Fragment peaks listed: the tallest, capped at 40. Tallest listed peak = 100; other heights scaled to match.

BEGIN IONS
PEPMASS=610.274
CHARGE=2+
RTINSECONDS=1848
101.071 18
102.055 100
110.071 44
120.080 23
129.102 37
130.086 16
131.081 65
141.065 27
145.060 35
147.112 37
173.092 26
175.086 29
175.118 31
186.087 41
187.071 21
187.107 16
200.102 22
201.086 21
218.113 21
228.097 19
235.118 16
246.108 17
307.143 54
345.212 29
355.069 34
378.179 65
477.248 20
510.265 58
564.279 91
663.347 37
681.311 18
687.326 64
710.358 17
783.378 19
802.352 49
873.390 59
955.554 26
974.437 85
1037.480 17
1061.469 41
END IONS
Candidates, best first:
1. (cam)-TSTADYAMFR: more likely than not, 75%
2. another sequence or form: less likely, 25%
Precursor neutral mass: 1218.533 Da
Marked peaks: 175.118 [y1], 687.326 [y5], 802.352 [y6], 873.390 [y7], 974.437 [y8], 1061.469 [y9], 246.108 [b2], 228.097 [b2-H2O], 131.081 [a1], 218.113 [a2], 120.080 [immonium F]

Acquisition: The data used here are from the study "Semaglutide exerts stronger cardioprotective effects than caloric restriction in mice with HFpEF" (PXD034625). Sample species: Mus musculus. Sample details: material: blood plasma. Proteins were proteolysed with trypsin. How were the ions fragmented? By HCD.